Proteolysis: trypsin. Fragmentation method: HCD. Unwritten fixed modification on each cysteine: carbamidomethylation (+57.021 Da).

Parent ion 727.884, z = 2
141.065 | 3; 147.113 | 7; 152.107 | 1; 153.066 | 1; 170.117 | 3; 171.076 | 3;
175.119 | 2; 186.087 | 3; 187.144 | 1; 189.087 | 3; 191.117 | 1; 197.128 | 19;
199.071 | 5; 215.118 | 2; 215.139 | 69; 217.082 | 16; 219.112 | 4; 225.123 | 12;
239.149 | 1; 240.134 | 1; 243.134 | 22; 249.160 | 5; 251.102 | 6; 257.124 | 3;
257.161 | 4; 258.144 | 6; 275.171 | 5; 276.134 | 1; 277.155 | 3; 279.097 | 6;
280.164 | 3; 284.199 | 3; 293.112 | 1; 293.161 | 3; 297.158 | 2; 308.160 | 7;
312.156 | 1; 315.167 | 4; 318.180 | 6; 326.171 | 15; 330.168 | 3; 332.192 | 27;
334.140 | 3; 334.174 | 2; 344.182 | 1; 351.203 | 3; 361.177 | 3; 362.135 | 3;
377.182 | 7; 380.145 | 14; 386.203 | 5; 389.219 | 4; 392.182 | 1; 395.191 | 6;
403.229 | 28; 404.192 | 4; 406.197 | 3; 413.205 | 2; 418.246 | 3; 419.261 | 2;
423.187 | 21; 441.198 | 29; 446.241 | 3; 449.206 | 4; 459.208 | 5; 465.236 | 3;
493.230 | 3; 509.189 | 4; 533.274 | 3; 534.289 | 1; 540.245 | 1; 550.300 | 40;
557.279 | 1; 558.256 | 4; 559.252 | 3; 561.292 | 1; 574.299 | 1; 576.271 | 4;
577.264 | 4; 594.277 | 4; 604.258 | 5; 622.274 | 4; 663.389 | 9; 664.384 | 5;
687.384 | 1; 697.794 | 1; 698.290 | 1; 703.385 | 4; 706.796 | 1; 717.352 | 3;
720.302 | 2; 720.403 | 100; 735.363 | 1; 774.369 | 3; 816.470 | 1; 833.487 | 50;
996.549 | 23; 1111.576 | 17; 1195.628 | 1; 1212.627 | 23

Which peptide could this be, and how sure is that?
ELTDYLGIFAGQK
Reliability: 0.99

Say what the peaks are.
y1 at 147.113, y2 at 275.171, y3 at 332.192, y4 at 403.229, y5 at 550.300, y7 at 720.403, y8 at 833.487, y9 at 996.549, y10 at 1111.576, y11 at 1212.627, b2 at 243.134, b3 at 344.182, b4 at 459.208, b5 at 622.274, y2-H2O at 257.161, y2-NH3 at 258.144, y3-NH3 at 315.167, y4-NH3 at 386.203, y5-NH3 at 533.274, b2-H2O at 225.123, b3-H2O at 326.171, b4-H2O at 441.198, b5-H2O at 604.258, b7-H2O at 774.369, a2 at 215.139, a5 at 594.277, GQ internal at 186.087, TD-CO internal at 189.087, FA-CO internal at 191.117, TD-H2O internal at 199.071, TD internal at 217.082, FA internal at 219.112, YL-CO internal at 249.160, DY-CO internal at 251.102, AGQ internal at 257.124, FAG internal at 276.134, YL internal at 277.155, DY internal at 279.097, LGI internal at 284.199, LTD-H2O internal at 312.156, GIF internal at 318.180, LTD internal at 330.168, YLG internal at 334.174, TDY-H2O internal at 362.135, TDY internal at 380.145, GIFA internal at 389.219, DYL internal at 392.182, FAGQ internal at 404.192, DYLG internal at 449.206, LTDY internal at 493.230

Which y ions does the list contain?
y1, y2, y3, y4, y5, y7, y8, y9, y10 and y11.

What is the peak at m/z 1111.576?
m/z 1111.576, ion y10, the last 10 residues (DYLGIFAGQK), charge 1+.